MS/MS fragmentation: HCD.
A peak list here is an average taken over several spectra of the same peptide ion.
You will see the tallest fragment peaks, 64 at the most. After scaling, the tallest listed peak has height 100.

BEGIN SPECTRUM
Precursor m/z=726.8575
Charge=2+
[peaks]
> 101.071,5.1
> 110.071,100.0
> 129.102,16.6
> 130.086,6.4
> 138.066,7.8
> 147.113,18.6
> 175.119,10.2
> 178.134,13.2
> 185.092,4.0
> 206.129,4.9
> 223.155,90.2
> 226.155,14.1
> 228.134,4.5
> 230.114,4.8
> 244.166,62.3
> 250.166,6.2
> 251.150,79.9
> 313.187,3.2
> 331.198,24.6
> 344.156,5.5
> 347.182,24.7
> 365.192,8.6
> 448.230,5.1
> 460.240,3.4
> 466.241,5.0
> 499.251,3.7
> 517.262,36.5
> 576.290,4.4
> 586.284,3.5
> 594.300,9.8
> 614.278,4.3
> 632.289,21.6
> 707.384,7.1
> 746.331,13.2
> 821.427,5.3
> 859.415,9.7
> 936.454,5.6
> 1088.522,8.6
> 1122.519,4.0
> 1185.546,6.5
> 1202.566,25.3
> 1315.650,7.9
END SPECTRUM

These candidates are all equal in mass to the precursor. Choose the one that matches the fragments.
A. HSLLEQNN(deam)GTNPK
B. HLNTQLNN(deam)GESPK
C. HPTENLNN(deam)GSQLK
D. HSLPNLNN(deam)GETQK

Answer: B
How many b and y ions match? 3 for A, 19 for B, 2 for C and 2 for D.

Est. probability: 0.99
Assignments: 110.07 (imm H), 223.16 (a2), 251.15 (b2), 244.17 (y2), 517.26 (y5), 1202.57 (y11), 347.18 (b3-H2O), 331.20 (y3), 632.29 (y6), 147.11 (y1), 129.10 (y1-H2O), 226.16 (y2-H2O), 746.33 (y7), 594.30 (b5), 859.42 (y8), 365.19 (b3), 1088.52 (y10), 1315.65 (y12), 707.38 (b6), 1185.55 (y11-NH3), 130.09 (y1-NH3), 936.45 (b8), 344.16 (NTQ internal), 821.43 (b7), 101.07 (imm Q), 448.23 (b4-H2O), 466.24 (b4), 230.11 (TQ internal), 228.13 (LN internal), 576.29 (b5-H2O), 614.28 (y6-H2O), 185.09 (SP internal), 1122.52 (b10), 499.25 (y5-H2O), 460.24 (y4), 313.19 (y3-H2O)